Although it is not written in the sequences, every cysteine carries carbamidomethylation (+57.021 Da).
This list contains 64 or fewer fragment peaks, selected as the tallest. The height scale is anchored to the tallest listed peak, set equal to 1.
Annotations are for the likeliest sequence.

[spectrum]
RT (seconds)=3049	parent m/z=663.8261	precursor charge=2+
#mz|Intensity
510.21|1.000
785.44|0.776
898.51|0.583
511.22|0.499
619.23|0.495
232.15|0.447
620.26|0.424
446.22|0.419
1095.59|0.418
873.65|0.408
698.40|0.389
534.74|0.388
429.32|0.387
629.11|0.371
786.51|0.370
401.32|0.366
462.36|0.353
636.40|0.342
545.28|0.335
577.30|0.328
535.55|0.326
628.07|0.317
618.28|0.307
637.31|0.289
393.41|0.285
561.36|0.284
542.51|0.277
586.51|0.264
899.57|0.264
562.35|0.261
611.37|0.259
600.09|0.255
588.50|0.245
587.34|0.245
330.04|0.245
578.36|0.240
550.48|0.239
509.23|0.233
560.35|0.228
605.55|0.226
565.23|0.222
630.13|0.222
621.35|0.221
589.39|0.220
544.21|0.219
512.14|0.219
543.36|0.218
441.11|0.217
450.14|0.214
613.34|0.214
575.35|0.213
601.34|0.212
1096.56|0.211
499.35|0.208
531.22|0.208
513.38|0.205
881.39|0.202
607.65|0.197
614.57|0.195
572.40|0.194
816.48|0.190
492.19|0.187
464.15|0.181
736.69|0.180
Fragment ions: 232.15 is y2+, 393.41 is y7++, 401.32 is a4+, 429.32 is b4+, 446.22 is y4+, 499.35 is y9++, 534.74 is y10++, 542.51 is b5+, 561.36 is y5+, 611.37 is b6-H2O+, 698.40 is y6+, 785.44 is y7+, 786.51 is y7+ M+1, 881.39 is b8+, 898.51 is y8+, 899.57 is y8+ M+1, 1095.59 is b10+, 1096.56 is b10+ M+1
Best hit: (pyro)-QFAVISHDVDGR
Confidence in the match: 0.99
Monoisotopic mass: 1325.6364 Da; Share of listed intensity explained: 34%; Bonds covered: 8 of 11; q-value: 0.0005; Protein match: Proteasome regulatory non-ATPase subunit 2 (TCDM_07100, V5AV92); Organism: Trypanosoma cruzi; Neutral mass: 1325.638 Da

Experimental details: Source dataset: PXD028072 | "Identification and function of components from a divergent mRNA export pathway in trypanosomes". The specimen is from Trypanosoma cruzi Dm28c. Sample details: strain: Dm28c; genotype: wild type. The digestion used trypsin. Instrument = LTQ Orbitrap XL ETD. Fragments were measured at unit resolution, so match them within 0.5 m/z.